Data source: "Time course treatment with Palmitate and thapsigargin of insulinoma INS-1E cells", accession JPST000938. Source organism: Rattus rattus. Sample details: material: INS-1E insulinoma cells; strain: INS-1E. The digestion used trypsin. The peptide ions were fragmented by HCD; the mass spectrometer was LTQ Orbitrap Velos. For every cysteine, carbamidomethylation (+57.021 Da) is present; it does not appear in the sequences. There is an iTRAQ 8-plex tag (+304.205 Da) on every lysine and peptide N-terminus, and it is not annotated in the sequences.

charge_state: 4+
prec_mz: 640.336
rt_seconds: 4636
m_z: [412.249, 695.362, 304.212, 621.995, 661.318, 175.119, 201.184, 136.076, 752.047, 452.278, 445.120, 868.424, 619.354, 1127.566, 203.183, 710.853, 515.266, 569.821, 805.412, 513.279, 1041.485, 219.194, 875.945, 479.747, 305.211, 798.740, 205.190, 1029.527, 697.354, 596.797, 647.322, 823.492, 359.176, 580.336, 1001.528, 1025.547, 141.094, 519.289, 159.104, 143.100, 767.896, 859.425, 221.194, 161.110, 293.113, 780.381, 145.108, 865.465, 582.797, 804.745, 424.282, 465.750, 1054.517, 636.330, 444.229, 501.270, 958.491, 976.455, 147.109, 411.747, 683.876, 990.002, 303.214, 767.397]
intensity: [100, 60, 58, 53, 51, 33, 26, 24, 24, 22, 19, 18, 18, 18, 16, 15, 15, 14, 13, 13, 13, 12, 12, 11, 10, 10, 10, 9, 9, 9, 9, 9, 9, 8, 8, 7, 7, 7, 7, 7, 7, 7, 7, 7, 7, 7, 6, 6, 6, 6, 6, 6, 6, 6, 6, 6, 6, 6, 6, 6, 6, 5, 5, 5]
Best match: no peptide assigned